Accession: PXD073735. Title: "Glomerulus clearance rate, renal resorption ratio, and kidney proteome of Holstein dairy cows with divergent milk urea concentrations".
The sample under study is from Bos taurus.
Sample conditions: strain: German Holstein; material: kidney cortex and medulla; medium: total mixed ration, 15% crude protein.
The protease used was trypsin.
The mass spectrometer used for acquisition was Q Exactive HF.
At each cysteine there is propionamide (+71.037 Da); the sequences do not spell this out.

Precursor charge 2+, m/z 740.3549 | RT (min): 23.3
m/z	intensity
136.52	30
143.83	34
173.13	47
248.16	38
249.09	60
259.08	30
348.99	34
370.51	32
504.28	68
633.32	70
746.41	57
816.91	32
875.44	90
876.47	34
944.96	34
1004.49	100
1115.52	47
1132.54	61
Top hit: VTM(+15.99)QEELEGAQTK
Estimated confidence: 0.99
Calculated monoisotopic mass: 1478.6923 Da; Precursor error: +2.0 ppm; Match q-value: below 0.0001; Organism: Bos taurus
Peak assignments:
a2+	173.13
y2+	248.16
y5+	504.28
y6+	633.32
y7+	746.41
y8+	875.44
y9+	1004.49
y10-NH3+	1115.52
y10+	1132.54